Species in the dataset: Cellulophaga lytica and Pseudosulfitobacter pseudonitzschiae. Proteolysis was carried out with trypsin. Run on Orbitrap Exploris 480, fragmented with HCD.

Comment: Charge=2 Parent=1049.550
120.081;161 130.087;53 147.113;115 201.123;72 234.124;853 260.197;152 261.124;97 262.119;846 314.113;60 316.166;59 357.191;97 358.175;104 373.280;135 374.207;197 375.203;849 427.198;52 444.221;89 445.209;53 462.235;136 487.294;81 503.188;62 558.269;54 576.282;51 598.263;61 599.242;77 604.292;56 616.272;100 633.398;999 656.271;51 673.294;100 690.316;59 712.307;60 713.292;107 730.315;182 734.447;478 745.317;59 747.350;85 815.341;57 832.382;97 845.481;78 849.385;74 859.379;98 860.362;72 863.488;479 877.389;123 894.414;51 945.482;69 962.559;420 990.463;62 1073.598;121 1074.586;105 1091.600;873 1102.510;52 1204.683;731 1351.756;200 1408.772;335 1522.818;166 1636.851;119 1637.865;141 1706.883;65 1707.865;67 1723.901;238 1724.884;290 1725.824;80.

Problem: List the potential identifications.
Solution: NFLSNNGFIEVETPYLIK
P(correct): 0.99

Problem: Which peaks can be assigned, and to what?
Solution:
mz,ion
120.081,immonium F
130.087,y1-NH3
147.113,y1
201.123,int(LS)
234.124,a2
260.197,y2
261.124,int(PY)
262.119,b2
357.191,b3-H2O
358.175,b3-NH3
373.280,y3
374.207,int(PYL)
375.203,b3
444.221,b4-H2O
445.209,b4-NH3
462.235,b4
487.294,int(PYLI)
558.269,b5-H2O
576.282,b5
633.398,y5
673.294,b6-NH3
690.316,b6
730.315,b7-NH3
734.447,y6
747.350,b7
845.481,y7-H2O
863.488,y7
877.389,b8-NH3
894.414,b8
962.559,y8
990.463,b9-NH3
1073.598,y9-H2O
1074.586,y9-NH3
1091.600,y9
1204.683,y10
1351.756,y11
1408.772,y12
1522.818,y13
1636.851,y14
1637.865,y14 M+1
1706.883,y15-NH3
1723.901,y15
1725.824,b15

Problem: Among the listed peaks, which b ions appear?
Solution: b2, b3, b4, b5, b6, b7, b8 and b15.

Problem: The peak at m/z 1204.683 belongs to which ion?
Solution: The peak at m/z 1204.683 is assigned to y10, which represents the last 10 residues (IEVETPYLIK), charge 1+.

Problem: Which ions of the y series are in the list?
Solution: y1, y2, y3, y5, y6, y7, y8, y9, y10, y11, y12, y13, y14 and y15.